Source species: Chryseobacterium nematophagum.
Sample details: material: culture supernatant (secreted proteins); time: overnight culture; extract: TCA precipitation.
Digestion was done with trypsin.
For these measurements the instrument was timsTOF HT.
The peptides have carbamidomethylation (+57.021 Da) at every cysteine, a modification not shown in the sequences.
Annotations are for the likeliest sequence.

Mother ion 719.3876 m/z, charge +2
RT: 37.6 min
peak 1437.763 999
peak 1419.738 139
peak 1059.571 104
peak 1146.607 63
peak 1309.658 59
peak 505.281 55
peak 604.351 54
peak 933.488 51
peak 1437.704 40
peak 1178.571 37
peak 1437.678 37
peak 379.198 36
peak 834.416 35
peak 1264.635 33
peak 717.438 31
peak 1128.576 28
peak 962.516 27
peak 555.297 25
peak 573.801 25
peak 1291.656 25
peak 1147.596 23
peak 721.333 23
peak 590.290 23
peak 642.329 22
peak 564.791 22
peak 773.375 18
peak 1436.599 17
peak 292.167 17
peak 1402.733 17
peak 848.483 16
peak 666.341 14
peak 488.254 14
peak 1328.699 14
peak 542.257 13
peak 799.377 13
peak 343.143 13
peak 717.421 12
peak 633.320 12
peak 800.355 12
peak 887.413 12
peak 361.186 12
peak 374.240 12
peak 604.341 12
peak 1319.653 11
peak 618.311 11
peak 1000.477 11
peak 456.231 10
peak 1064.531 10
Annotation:
y3	374.240
y4	505.281
y5	604.351
y6	717.438
y7	848.483
y8	962.516
y9	1059.571
y10	1146.607
y10 2+	573.801
y11	1309.658
b2	292.167
b3	379.198
b5	590.290
b6	721.333
b7	834.416
b8	933.488
b9	1064.531
b10	1178.571
b11	1291.656
y4-NH3	488.254
y10-H2O 2+	564.791
b3-H2O	361.186
parent	1437.763
int. PNM	343.143
int. PNMI	456.231
int. PNMIV	555.297
Putative peptide: KYSPNMIVMNLK (confident)
Mods: none
Elemental formula: C64H108N16O17S2
Calculated monoisotopic mass: 1436.7520 Da
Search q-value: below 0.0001